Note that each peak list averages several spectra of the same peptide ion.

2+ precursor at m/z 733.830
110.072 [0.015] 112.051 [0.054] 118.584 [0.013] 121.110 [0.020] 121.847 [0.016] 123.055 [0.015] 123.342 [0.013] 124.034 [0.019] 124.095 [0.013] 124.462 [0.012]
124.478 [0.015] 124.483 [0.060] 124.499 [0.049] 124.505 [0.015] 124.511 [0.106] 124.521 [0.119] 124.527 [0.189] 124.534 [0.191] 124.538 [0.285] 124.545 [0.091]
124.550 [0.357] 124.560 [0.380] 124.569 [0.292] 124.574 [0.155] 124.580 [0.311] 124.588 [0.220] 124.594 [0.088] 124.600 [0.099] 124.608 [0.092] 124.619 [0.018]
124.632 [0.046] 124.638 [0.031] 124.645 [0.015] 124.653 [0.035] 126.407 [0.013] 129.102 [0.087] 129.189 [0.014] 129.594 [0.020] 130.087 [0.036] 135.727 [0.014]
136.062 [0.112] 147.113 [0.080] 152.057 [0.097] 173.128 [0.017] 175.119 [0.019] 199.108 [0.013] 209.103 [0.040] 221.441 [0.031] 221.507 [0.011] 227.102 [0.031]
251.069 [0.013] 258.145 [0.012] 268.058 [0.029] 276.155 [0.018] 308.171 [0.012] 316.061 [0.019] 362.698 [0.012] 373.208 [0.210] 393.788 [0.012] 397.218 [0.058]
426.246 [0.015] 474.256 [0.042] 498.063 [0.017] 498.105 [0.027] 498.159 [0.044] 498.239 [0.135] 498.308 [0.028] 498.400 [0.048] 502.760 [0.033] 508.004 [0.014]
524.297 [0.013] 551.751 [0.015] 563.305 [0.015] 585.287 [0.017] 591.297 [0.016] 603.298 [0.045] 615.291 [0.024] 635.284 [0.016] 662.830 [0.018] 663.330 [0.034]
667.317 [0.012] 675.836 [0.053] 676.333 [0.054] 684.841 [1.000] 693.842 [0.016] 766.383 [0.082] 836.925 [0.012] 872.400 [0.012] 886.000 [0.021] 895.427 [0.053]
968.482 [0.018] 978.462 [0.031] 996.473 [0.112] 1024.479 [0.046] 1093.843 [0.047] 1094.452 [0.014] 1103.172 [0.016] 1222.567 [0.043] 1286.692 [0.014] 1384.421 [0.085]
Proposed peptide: T[Phospho]VSRAPGDETPEK
Match confidence: moderate, 75%
Other possibilities: TVS[Phospho]RAPGDETPEK (very low, 25%)
The doubt is over which residue is modified.
What each peak is under the best match: 129.102 y1-H2O, 130.087 y1-NH3, 147.113 y1, 258.145 y2-H2O, 276.155 y2, 373.208 y3, 426.246 b4-H3PO4, 474.256 y4, 585.287 y5-H2O, 603.298 y5, 684.841 precursor-H3PO4++, 766.383 b8-H3PO4, 872.400 y8, 895.427 b9-H3PO4, 996.473 b10-H3PO4, 1094.452 b10, 1222.567 b12-H3PO4

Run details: The sample was taken from Escherichia coli. Frag. method: HCD.